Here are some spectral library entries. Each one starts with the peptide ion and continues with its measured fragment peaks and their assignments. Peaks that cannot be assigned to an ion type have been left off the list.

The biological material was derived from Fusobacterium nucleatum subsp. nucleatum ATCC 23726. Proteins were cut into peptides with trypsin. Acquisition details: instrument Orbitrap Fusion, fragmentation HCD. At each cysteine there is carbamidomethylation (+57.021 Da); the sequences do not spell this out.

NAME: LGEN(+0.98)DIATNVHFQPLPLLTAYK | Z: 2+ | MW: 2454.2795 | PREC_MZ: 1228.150
171.113 (25) (b2)
300.156 (24) (b3)
310.177 (79) (y2)
324.229 (22) (int. LPL)
339.204 (14) (int. QPL)
381.214 (41) (y3)
386.206 (13) (int. ATNV)
413.195 (18) (int. HFQ)
415.184 (17) (b4)
417.127 (22) (int. GEN(+0.98)D)
421.281 (13) (int. PLPL)
482.262 (75) (y4)
496.315 (20) (int. PLLTA)
512.200 (16) (b5-H2O)
530.212 (23) (b5)
595.345 (46) (y5)
805.484 (100) (y7)
1015.621 (68) (y9)
1126.653 (30) (y10-NH3)
1165.553 (26) (b11)
1290.751 (21) (y11)
1312.620 (24) (b12)
1427.809 (37) (y12)
1440.681 (36) (b13)
1650.817 (19) (b15)
1651.820 (23) (b15 isotope)
Match confidence: high, 99%

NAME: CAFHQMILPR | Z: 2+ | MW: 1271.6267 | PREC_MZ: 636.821
120.081 (17) (imm. F)
133.043 (9) (a1)
175.119 (22) (y1)
204.080 (42) (a2)
232.075 (42) (b2)
255.146 (26) (y2-NH3)
272.172 (30) (y2)
373.191 (10) (int. QMI)
379.145 (21) (b3)
385.256 (21) (y3)
413.194 (6) (int. FHQ)
447.753 (30) (y7++)
488.208 (11) (a4)
498.341 (18) (y4)
510.250 (6) (int. HQMI)
516.203 (11) (b4)
627.236 (5) (b5-NH3)
628.310 (8) (prec-NH3++)
629.382 (54) (y5)
644.262 (14) (b5)
740.414 (14) (y6-NH3)
757.440 (100) (y6)
775.303 (12) (b6)
888.387 (6) (b7)
894.499 (54) (y7)
1041.567 (22) (y8)
Match confidence: high, 99%

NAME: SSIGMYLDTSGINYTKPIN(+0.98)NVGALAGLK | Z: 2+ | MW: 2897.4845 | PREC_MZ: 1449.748
228.135 (21) (int. VGA)
242.150 (24) (int. GAL)
258.145 (10) (int. SIG)
260.198 (11) (y2)
270.145 (10) (b3-H2O)
313.187 (8) (int. GALA)
317.219 (33) (y3)
326.172 (15) (int. PIN(+0.98))
327.168 (19) (b4-H2O)
343.163 (13) (int. IN(+0.98)N)
345.178 (25) (b4)
352.133 (16) (int. GMY)
388.256 (40) (y4)
392.184 (11) (int. YLD)
458.207 (15) (b5-H2O)
465.216 (8) (int. IGMY)
476.218 (9) (b5)
501.341 (24) (y5)
539.284 (11) (int. PIN(+0.98)NV)
572.377 (11) (y6)
621.271 (19) (b6-H2O)
629.400 (39) (y7)
639.282 (10) (b6)
728.468 (20) (y8)
842.510 (61) (y9)
957.536 (60) (y10)
1167.675 (100) (y12)
1295.768 (14) (y13)
1396.815 (11) (y14)
1673.920 (10) (y16)
1674.913 (12) (y16 isotope)
Match confidence: fairly high, 95%